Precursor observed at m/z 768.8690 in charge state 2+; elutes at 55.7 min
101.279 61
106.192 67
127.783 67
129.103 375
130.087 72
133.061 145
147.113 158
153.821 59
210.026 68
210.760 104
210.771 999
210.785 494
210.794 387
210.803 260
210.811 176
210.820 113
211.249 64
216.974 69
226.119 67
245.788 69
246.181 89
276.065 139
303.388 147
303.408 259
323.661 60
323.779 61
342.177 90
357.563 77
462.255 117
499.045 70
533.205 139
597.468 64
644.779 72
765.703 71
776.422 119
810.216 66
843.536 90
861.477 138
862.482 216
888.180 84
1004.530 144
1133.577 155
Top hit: DC[+57.0215]KELDKADESVK
Match probability: 99%
Calculated mass: 1535.7137 Da
Precursor mass error: +6.3 ppm
Explained intensity: 24%
Protein: Small ribosomal subunit protein uS15m (bonsai, Q8WTC1)
Fragment ions:
101.279 61 ?
106.192 67 ?
127.783 67 ?
129.103 375 y1-H2O
130.087 72 y1-NH3
133.061 145 ?
147.113 158 y1
153.821 59 ?
210.026 68 ?
210.760 104 ?
210.771 999 ?
210.785 494 ?
210.794 387 ?
210.803 260 ?
210.811 176 ?
210.820 113 ?
211.249 64 ?
216.974 69 ?
226.119 67 ?
245.788 69 ?
246.181 89 y2
276.065 139 b2
303.388 147 ?
303.408 259 ?
323.661 60 ?
323.779 61 ?
342.177 90 ?
357.563 77 ?
462.255 117 y4
499.045 70 ?
533.205 139 b4
597.468 64 ?
644.779 72 ?
765.703 71 ?
776.422 119 y7
810.216 66 ?
843.536 90 ?
861.477 138 ?
862.482 216 ?
888.180 84 ?
1004.530 144 y9
1133.577 155 y10

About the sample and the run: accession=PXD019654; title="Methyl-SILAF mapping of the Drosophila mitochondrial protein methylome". The sample analysed here came from Drosophila melanogaster. Protein digestion was performed with trypsin. Ions fragmented via HCD.